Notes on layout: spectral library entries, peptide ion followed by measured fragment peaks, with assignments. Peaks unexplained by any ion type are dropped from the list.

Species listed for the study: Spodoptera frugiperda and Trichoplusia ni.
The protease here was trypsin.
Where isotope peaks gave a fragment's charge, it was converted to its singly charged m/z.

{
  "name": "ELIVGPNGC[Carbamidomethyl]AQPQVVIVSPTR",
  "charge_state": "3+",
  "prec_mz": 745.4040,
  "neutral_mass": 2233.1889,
  "mz_values": [175.119,215.139,226.118,243.136,325.187,356.217,424.258,460.253,548.331,559.324,628.253,672.408,771.477,870.544,998.584,1095.653,1139.553],
  "intensity_values": [4,17,38,31,16,17,5,23,6,44,4,53,92,53,5,100,22],
  "ion": ["y1+","a2+","int(QP)","b2+","int(PQV)","b3+","int(PQVV)","y4+","y10++","y5+","int(PNGC[Carbamidomethyl]AQ)","y6+","y7+","y8+","y9+","y10+","b11+"]
}
Chance of being right: 99%

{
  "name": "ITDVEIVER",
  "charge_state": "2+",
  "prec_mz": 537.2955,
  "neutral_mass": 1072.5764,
  "mz_values": [175.119,187.144,197.128,215.139,217.082,229.118,304.162,312.155,330.166,403.231,516.315,645.358,744.427,842.426,859.455,942.493,960.504],
  "intensity_values": [7,33,9,20,3,1,3,6,8,6,18,38,29,3,100,5,73],
  "ion": ["y1+","a2+","b2-H2O+","b2+","int(TD)","int(VE)","y2+","b3-H2O+","b3+","y3+","y4+","y5+","y6+","y7-NH3+","y7+","y8-H2O+","y8+"]
}
Chance of being right: 99%

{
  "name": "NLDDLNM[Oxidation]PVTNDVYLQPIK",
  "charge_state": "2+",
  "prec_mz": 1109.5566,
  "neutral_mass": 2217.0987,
  "mz_values": [147.113,183.149,200.139,211.143,228.134,262.084,343.162,357.251,458.188,467.296,468.279,485.310,527.251,571.278,668.292,761.458,815.325,832.352,860.525,1089.594,1190.650,1386.764],
  "intensity_values": [6,5,16,4,14,5,5,45,29,5,11,5,5,6,6,13,6,5,5,6,19,100],
  "ion": ["y1+","int(PI-CO)","a2+","int(PI)","b2+","int(NM[Oxidation])","b3+","y3+","b4+","y4-H2O+","y4-NH3+","y4+","int(PVTND)","b5+","b6-NH3+","y6+","b7-NH3+","b7+","y7+","y9+","y10+","y12+"]
}
Chance of being right: 99%

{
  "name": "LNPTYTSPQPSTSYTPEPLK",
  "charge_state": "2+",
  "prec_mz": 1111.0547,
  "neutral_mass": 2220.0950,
  "mz_values": [136.076,147.113,171.113,181.097,199.108,226.119,228.135,265.118,295.141,313.152,344.162,352.151,357.250,362.173,408.223,426.235,463.221,550.251,571.291,572.277,583.347,637.286,673.325,684.395,690.348,759.370,760.355,777.383,847.457,934.492,997.482,1035.532,1122.569,1201.613,1219.622,1329.662,1426.720,1444.733,1531.765,1632.813,1795.890,1896.915],
  "intensity_values": [3,2,3,8,7,6,11,2,4,2,11,2,17,4,8,3,6,6,2,2,25,3,2,11,2,2,2,2,5,8,3,5,3,5,63,6,5,100,39,36,10,3],
  "ion": ["immonium Y","y1+","int(PT-CO)","int(PT-H2O)","int(PT)","int(PQ)","b2+","int(TY)","int(NPT-H2O)","int(NPT)","int(PTY-H2O)","int(YTS)","y3+","int(PTY)","b4-H2O+","b4+","int(PTYT)","int(PTYTS)","b5-H2O+","b5-NH3+","y5+","int(PSTSYT)","b6-NH3+","y6+","b6+","b7-H2O+","b7-NH3+","b7+","y7+","y8+","y18++","y9+","y10+","y11-H2O+","y11+","y12-H2O+","y13-H2O+","y13+","y14+","y15+","y16+","y17+"]
}
Chance of being right: 99%